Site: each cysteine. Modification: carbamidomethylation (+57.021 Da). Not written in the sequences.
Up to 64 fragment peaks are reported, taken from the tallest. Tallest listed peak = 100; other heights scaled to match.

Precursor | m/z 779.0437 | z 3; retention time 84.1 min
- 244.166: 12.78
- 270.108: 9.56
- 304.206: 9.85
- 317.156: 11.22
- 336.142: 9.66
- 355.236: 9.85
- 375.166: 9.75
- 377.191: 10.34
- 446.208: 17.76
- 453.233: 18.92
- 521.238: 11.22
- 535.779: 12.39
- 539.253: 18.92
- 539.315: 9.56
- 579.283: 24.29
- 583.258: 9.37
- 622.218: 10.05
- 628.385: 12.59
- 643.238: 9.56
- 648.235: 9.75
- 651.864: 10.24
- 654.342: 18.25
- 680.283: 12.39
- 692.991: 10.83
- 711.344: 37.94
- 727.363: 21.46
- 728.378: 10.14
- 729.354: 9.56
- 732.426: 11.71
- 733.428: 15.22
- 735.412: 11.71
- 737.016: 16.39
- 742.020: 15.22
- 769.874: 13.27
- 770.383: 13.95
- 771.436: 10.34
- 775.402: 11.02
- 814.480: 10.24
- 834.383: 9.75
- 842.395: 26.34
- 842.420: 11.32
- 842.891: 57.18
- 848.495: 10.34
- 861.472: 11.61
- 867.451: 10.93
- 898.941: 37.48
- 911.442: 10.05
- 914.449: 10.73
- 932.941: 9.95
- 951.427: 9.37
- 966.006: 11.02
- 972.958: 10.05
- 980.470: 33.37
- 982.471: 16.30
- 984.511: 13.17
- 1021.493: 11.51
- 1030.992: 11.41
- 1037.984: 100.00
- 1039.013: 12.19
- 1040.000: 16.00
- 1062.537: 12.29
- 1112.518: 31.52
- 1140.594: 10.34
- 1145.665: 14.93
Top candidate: LFDYIFDDRDFLAAYHASR
P(correct): 0.90
Formula: C109H151N27O31
Error: +1.0 ppm
Share of listed intensity explained: 33%
Cleavages seen: 6 of 18
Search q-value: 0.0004
Precursor neutral mass: 2334.109 Da
Residues the ladder does not order: L1-F2, F6-D7, D8-A14, Y15-R19
Ion assignments: 317.156 is y5 2+, 711.344 is y12 2+, 842.395 is y14 2+, 898.941 is y15 2+, 980.470 is y16 2+, 1037.984 is y17 2+, 539.253 is b4, 521.238 is b4-H2O, 842.891 is b14-H2O 2+

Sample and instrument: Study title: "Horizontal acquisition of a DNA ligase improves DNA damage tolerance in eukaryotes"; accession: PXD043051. Sampled organism(s): Adineta vaga. Conditions of this sample: material: whole animal soluble protein extract. The digest was prepared with trypsin. MS used: timsTOF Pro.